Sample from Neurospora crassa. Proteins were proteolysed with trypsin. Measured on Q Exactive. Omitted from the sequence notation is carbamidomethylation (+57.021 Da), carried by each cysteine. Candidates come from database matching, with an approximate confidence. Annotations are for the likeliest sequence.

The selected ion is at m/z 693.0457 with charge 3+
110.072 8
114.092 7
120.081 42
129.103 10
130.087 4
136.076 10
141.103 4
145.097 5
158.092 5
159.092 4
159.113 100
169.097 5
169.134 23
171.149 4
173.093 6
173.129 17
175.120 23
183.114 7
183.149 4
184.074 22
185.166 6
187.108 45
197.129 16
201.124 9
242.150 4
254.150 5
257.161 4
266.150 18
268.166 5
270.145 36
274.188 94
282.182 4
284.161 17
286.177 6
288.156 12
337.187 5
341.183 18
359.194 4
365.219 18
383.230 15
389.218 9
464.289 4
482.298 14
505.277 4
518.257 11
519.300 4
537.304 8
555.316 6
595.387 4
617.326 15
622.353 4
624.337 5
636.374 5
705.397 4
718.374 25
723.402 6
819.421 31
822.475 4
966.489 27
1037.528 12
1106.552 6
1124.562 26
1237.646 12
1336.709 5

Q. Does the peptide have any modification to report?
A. No, there is none to report.

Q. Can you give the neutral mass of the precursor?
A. 2076.115 Da, calculated as (m/z − 1.00728) × 3.

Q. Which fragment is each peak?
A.
175.120 → y1 +R
274.188 → y2 +V
389.218 → y3 +D
518.257 → y4 +E
617.326 → y5 +V
718.374 → y6 +T
819.421 → y7 +T
966.489 → y8 +F
1037.528 → y9 +A
1124.562 → y10 +S
1237.646 → y11 +I
1336.709 → y12 +V
187.108 → b2 +SV
288.156 → b3 +T
359.194 → b4 +A
555.316 → b6 +PV
158.092 → y1-NH3
257.161 → y2-NH3
1106.552 → y10-H2O
169.097 → b2-H2O
270.145 → b3-H2O
341.183 → b4-H2O
537.304 → b6-H2O
624.337 → b7-H2O
723.402 → b8-H2O
822.475 → b9-H2O
159.113 → a2
145.097 → internal TA-CO
169.134 → internal PV-CO
173.093 → internal TA
173.129 → internal VT-CO
183.114 → internal VT-H2O
197.129 → internal PV
201.124 → internal VT
266.150 → internal PVS-H2O
268.166 → internal APV
284.161 → internal PVS
286.177 → internal VSV
383.230 → internal PVSV
482.298 → internal PVSVV
595.387 → internal PVSVVI
120.081 → Imm-F

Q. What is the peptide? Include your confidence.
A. SVTAPVSVVISAFTTVEDVR
Match probability: 99%
Alternatives: none found

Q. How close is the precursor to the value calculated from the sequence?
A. m/z (calc) = 693.0440; error = +2.4 ppm.

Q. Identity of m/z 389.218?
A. It is y3 at m/z 389.218: the last 3 residues (DVR), charge 1+.